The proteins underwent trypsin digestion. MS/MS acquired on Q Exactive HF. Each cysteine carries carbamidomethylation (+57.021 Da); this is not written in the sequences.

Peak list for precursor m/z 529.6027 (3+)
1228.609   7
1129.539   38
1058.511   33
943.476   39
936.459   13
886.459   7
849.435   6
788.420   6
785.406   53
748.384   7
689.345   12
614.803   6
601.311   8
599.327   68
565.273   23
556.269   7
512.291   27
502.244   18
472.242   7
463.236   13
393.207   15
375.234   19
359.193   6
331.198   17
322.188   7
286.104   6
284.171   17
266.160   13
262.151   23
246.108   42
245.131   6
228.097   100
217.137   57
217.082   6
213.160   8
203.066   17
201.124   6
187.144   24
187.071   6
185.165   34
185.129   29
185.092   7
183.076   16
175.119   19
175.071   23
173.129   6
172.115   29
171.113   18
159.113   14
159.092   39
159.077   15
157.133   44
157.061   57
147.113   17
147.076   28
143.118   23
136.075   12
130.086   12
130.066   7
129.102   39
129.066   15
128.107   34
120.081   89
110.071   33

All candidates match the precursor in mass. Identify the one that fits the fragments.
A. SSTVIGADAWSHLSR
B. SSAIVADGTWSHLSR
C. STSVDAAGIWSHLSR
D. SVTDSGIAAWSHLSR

Answer B: SSAIVADGTWSHLSR.

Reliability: 0.99
Matched peaks: {"b3-H2O": 228.097, "y5": 599.327, "b2-H2O": 157.061, "y6": 785.406, "int AI-CO": 157.133, "b3": 246.108, "immonium W": 159.092, "y8": 943.476, "y10": 1129.539, "int IV-CO": 185.165, "immonium H": 110.071, "y9": 1058.511, "int AI": 185.129, "a2": 147.076, "y4": 512.291, "b2": 175.071, "int VA-CO": 143.118, "y10(2+)": 565.273, "y2": 262.151, "y3": 375.234, "y1": 175.119, "int VA": 171.113, "a4": 331.198, "int SA": 159.077, "y6(2+)": 393.207, "y8-H2O(2+)": 463.236, "int IV": 213.160, "y8(2+)": 472.242, "y11": 1228.609, "y7": 886.459, "y10-H2O(2+)": 556.269, "y11(2+)": 614.803, "int AD": 187.071, "b4": 359.193, "int LS-CO": 173.129, "int LS": 201.124}